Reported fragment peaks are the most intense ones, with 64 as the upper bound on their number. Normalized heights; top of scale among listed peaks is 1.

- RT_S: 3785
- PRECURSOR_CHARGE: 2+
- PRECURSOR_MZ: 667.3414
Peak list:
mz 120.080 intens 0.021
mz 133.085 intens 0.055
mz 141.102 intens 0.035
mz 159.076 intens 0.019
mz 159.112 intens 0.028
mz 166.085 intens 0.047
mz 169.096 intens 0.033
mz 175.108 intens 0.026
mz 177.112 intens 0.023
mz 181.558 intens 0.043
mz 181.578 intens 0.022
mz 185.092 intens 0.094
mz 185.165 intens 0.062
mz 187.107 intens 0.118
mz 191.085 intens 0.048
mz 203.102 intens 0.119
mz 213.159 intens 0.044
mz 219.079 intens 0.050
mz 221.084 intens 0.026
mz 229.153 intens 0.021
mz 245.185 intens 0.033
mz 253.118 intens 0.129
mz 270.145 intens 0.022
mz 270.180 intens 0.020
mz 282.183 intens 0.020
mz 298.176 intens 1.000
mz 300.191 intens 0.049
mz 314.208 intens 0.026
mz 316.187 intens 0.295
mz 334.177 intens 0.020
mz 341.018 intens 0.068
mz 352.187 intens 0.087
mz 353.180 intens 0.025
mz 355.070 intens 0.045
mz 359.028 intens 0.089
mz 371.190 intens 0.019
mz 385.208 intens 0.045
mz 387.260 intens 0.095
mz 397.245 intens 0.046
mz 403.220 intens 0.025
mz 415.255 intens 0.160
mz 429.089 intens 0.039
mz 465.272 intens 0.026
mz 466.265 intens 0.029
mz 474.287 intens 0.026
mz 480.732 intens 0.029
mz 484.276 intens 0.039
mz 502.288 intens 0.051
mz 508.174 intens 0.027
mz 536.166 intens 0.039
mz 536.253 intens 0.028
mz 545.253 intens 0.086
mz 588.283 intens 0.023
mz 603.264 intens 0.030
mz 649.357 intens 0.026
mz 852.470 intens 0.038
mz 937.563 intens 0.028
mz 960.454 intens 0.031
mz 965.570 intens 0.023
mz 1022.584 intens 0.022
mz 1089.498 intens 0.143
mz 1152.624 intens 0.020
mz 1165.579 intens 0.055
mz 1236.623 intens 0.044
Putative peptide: PATTGRNFDEIL
Conf.: fairly confident
Modified residues: none; Molecular formula: C58H92N16O20; Monoisotopic mass: 1332.6674 Da; Matched intensity: 15%; Cleavages seen: 6 of 11; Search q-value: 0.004; Taxon: Homo sapiens; Observed mass: 1332.668 Da
Marked peaks:
m/z 245.185: y2
m/z 1165.579: y10
m/z 1236.623: y11
m/z 169.096: b2
m/z 270.145: b3
m/z 371.190: b4
m/z 960.454: b9
m/z 480.732: b9++
m/z 1089.498: b10
m/z 545.253: b10++
m/z 353.180: b4-H2O
m/z 536.253: b10-H2O++
m/z 141.102: a2
m/z 120.080: immonium F

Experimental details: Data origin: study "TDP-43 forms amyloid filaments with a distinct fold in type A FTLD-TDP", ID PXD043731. The sample material stems from Homo sapiens. Digestion: chymotrypsin. Precursors were fragmented using HCD; instrument: Orbitrap Eclipse.